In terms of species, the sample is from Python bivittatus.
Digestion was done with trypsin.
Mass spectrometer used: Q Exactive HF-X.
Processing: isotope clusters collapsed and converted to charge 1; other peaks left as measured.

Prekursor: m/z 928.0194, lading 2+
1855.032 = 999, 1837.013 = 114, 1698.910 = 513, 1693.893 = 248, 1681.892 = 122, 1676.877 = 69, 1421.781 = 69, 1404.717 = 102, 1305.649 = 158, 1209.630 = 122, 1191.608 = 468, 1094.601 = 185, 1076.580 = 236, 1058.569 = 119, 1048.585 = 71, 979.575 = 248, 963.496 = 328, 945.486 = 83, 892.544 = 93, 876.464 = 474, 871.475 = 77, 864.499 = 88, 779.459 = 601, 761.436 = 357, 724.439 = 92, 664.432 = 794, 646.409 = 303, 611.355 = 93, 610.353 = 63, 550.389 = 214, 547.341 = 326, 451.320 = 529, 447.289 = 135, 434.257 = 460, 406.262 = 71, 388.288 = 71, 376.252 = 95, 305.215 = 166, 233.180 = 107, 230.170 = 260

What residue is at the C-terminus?
The residue is lysine (K).

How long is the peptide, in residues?
Its length is 11 residues.

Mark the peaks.
whole tag 305.215
a1 406.262
b1 434.257
y1 451.320
b2 547.341
y2 550.389
b3 646.409
y3 664.432
b4 761.436
y4 779.459
b5 876.464
y5 892.544
b6-H2O 945.486
b6 963.496
y6 979.575
a7 1048.585
b7-H2O 1058.569
b7 1076.580
y7 1094.601
b8 1191.608
y8 1209.630
b9 1305.649
b10 1404.717
y10 1421.781
prec 1855.032

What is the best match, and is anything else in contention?
(+304.21)-ELVDDSIN(+0.98)NVK(+304.21)
Confidence: 99%